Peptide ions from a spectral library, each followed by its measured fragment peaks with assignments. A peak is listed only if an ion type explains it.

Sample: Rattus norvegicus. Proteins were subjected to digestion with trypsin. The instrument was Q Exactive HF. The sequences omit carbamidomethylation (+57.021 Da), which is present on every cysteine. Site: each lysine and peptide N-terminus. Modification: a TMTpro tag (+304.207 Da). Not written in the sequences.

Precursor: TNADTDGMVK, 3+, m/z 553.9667
274.103 (59) [internal TDG] 305.214 (272) [tag ion] 406.262 (98) [b(1)] 451.320 (999) [y(1)] 520.305 (293) [b(2)] 550.388 (612) [y(2)]
563.349 (68) [a(3)] 591.342 (310) [b(3)] 681.427 (49) [y(3)] 689.343 (40) [b(4)-NH3] 706.369 (478) [b(4)] 738.450 (45) [y(4)]
922.443 (51) [b(6)] 979.465 (179) [b(7)]
Confidence: 99%

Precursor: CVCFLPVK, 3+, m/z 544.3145
120.081 (631) [imm(F)] 169.133 (141) [internal PV-CO] 197.128 (31) [internal PV] 305.214 (54) [tag ion] 437.250 (29) [a(1)] 451.320 (532) [y(1)]
465.244 (377) [b(1)] 536.318 (121) [a(2)] 550.388 (230) [y(2)] 564.313 (423) [b(2)] 629.430 (12) [y(3)-H2O] 647.441 (999) [y(3)]
696.348 (128) [a(3)] 724.343 (681) [b(3)] 760.525 (31) [y(4)] 843.416 (229) [a(4)] 871.411 (387) [b(4)] 956.500 (27) [a(5)]
984.497 (25) [b(5)]
Confidence: 99%

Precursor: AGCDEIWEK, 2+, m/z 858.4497
305.214 (204) [tag ion] 348.257 (217) [a(1)] 376.252 (120) [b(1)] 451.320 (259) [y(1)] 580.362 (131) [y(2)] 708.330 (186) [b(4)]
766.442 (305) [y(3)] 809.376 (62) [a(5)] 837.372 (324) [b(5)] 879.524 (80) [y(4)] 922.461 (78) [a(6)] 950.457 (332) [b(6)]
1008.569 (98) [y(5)] 1108.537 (41) [a(7)] 1123.597 (33) [y(6)] 1136.536 (126) [b(7)] 1265.579 (172) [b(8)] 1340.648 (82) [y(8)]
1715.890 (999) [p]
Confidence: 99%

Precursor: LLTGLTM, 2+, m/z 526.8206
141.066 (18) [internal TG-H2O] 143.118 (33) [internal GL-CO] 150.058 (381) [y(1)] 159.076 (19) [internal TG] 171.113 (15) [internal GL] 187.144 (15) [internal LT-CO]
197.128 (15) [internal LT-H2O] 215.139 (48) [internal LT] 233.095 (43) [y(2)-H2O] 251.106 (323) [y(2)] 254.150 (18) [internal LTG-H2O] 272.160 (48) [internal LTG]
305.214 (79) [tag ion] 346.179 (36) [y(3)-H2O] 373.207 (15) [internal TGLT] 390.303 (119) [a(1)] 403.201 (28) [y(4)-H2O] 418.298 (542) [b(1)]
503.387 (40) [a(2)] 504.248 (12) [y(5)-H2O] 531.382 (332) [b(2)] 604.435 (15) [a(3)] 614.419 (203) [b(3)-H2O] 632.430 (234) [b(3)]
661.457 (26) [a(4)] 671.441 (180) [b(4)-H2O] 689.451 (999) [b(4)] 774.540 (196) [a(5)] 802.535 (237) [b(5)] 885.572 (22) [b(6)-H2O]
903.583 (19) [b(6)]
Confidence: 85%
Lower-ranked matches: LITGLTM, 15%